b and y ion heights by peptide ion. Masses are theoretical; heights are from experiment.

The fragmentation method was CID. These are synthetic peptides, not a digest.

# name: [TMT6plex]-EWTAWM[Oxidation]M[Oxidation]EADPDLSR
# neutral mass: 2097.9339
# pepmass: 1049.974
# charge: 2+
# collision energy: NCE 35
359.213;3 = b(1)
375.235;16 = y(3)
545.292;3 = b(2)
587.315;100 = y(5)
646.340;6 = b(3)
717.377;10 = b(4)
773.379;6 = y(7)
902.421;3 = y(8)
903.456;10 = b(5)
1196.492;3 = y(10)
1326.570;3 = b(8)
1382.572;6 = y(11)
1397.607;3 = b(9)
1512.634;74 = b(10)
1724.713;10 = b(12)
1740.736;3 = y(14)
//

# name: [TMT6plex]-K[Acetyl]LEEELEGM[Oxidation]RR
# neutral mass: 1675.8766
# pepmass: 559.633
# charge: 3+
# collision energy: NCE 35
175.119;10 = y(1)
257.184;1 = b(2)++
268.142;27 = y(4)++
321.705;4 = b(3)++
331.220;3 = y(2)
332.663;4 = y(5)++
386.226;6 = b(4)++
389.205;74 = y(6)++
400.276;17 = b(1)
450.747;9 = b(5)++
453.727;39 = y(7)++
478.255;2 = y(3)
507.289;3 = b(6)++
513.360;28 = b(2)
518.248;100 = y(8)++
535.277;3 = y(4)
571.811;2 = b(7)++
582.769;3 = y(9)++
600.321;6 = b(8)++
639.311;10 = y(10)++
642.402;64 = b(3)
664.320;2 = y(5)
751.890;30 = b(10)++
771.445;63 = b(4)
777.404;1 = y(6)
900.488;94 = b(5)
1013.572;10 = b(6)
1142.614;23 = b(7)
1199.636;1 = b(8)
//

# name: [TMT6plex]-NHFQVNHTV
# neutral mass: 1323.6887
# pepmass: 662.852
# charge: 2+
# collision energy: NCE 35
344.213;3 = b(1)
356.193;7 = y(3)
378.703;2 = b(4)++
428.237;3 = b(5)++
470.236;7 = y(4)
481.272;7 = b(2)
485.259;11 = b(6)++
553.788;84 = b(7)++
569.304;5 = y(5)
604.312;100 = b(8)++
628.340;9 = b(3)
697.363;2 = y(6)
756.399;16 = b(4)
844.431;5 = y(7)
855.467;29 = b(5)
969.510;38 = b(6)
981.490;3 = y(8)
1106.569;1 = b(7)
//

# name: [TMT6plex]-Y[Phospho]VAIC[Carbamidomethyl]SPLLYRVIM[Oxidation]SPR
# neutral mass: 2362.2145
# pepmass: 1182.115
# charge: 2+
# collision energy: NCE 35
473.200;2 = b(1)
619.323;1 = y(5)
643.305;1 = b(3)
756.389;3 = b(4)
874.493;1 = y(7)
896.484;3 = y(15)++
916.420;1 = b(5)
946.018;3 = y(16)++
1003.016;1 = b(14)++
1037.556;1 = y(8)
1046.532;2 = b(15)++
1095.059;2 = b(16)++
1150.640;100 = y(9)
1213.589;1 = b(8)
1326.673;2 = b(9)
1360.777;3 = y(11)
1447.809;1 = y(12)
1607.840;2 = y(13)
1645.838;1 = b(11)
1744.906;1 = b(12)
1857.990;1 = b(13)
//